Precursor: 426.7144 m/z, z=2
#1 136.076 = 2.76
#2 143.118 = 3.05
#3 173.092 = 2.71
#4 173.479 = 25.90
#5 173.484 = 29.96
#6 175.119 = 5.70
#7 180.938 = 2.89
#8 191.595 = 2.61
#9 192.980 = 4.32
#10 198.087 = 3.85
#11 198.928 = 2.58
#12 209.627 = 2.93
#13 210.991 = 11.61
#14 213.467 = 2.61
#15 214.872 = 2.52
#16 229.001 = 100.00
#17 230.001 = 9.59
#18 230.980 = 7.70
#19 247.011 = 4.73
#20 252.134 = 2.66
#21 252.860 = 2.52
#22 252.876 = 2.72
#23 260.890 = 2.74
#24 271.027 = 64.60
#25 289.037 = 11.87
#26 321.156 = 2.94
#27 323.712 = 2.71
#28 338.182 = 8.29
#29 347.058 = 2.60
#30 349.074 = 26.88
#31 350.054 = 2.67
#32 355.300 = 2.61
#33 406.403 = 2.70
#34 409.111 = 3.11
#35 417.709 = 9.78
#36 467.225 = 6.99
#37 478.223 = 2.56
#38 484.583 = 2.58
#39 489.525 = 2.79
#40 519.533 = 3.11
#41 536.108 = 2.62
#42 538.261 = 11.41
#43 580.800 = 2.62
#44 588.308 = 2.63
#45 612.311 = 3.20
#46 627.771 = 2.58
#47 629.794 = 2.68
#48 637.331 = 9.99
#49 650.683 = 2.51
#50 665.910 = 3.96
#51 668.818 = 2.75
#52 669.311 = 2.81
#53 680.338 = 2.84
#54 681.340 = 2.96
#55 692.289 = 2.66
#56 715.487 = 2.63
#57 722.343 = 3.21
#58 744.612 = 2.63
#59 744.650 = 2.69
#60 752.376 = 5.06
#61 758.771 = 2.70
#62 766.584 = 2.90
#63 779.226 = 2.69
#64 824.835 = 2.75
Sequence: QSVAEYR
P(correct): 90%
Modifications: none; Monoisotopic mass: 851.4137 Da; Precursor error: +0.6 ppm; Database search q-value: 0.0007; Protein match: Uncharacterized protein (CHLRE_01g004000v5, A0A2K3E4X3); Position in protein: 101-107; Species: Chlamydomonas reinhardtii; Measured neutral mass: 851.414 Da
Assigned peaks: 136.076 immonium Y; 175.119 y(1); 198.087 b(2)-H2O; 321.156 y(2)-NH3; 338.182 y(2); 417.709 precursor-H2O 2+; 467.225 y(3); 538.261 y(4); 637.331 y(5)

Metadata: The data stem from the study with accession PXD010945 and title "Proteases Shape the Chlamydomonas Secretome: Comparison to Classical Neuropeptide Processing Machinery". Organism: Chlamydomonas reinhardtii. Sample conditions: material: soluble secretome of mating gametes; extract: SDS-PAGE gel slice, tryptic digest. The digestion used trypsin. These are HCD spectra acquired on Orbitrap Fusion.